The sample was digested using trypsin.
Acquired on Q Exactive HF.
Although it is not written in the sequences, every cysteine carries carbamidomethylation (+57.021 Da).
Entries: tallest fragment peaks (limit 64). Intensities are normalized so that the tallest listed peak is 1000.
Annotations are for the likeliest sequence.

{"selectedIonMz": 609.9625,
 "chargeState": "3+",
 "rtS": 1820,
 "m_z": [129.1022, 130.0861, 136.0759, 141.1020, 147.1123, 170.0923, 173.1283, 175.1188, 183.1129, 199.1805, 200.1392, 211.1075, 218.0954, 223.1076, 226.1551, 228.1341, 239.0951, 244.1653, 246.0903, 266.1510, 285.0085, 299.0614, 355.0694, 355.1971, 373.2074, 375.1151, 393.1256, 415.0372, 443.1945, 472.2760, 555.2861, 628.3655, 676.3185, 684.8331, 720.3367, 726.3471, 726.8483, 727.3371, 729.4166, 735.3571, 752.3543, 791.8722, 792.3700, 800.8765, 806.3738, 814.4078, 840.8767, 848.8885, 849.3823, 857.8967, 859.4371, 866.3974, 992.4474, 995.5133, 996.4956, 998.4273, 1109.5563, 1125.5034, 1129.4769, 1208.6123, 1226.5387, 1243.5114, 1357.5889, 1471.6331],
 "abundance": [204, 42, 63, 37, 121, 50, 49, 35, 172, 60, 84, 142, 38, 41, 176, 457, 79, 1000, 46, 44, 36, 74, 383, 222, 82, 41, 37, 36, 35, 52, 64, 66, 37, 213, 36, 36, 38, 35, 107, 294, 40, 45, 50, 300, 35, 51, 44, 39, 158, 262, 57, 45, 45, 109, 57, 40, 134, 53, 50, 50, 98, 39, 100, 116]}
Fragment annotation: 129.1022 -> y1-H2O | 130.0861 -> y1-NH3 | 147.1123 -> y1 | 200.1392 -> a2 | 211.1075 -> b2-NH3 | 218.0954 -> int(NM-CO) | 226.1551 -> y2-H2O | 228.1341 -> b2 | 244.1653 -> y2 | 246.0903 -> int(NM) | 355.1971 -> y3-H2O | 373.2074 -> y3 | 375.1151 -> int(MTC-H2O) | 393.1256 -> int(MTC) | 443.1945 -> b4-NH3 | 472.2760 -> y4 | 555.2861 -> y10²⁺ | 628.3655 -> y6 | 676.3185 -> y12-NH3²⁺ | 684.8331 -> y12²⁺ | 726.3471 -> y13-H2O²⁺ | 726.8483 -> y13-NH3²⁺ | 729.4166 -> y7 | 735.3571 -> y13²⁺ | 791.8722 -> y14-H2O²⁺ | 792.3700 -> y14-NH3²⁺ | 800.8765 -> y14²⁺ | 848.8885 -> y15-H2O²⁺ | 849.3823 -> y15-NH3²⁺ | 857.8967 -> y15²⁺ | 995.5133 -> y9 | 1109.5563 -> y10
First choice: INMTCVNHETGVVEPK
How sure: almost certain, 99%
Mods: only the fixed ones
Elemental formula: C76H126N22O26S2
Theoretical neutral mass: 1826.8655 Da
Precursor mass error: +0.1 ppm
Residues the ladder does not order: C5-V6, H8-E9, G11-V12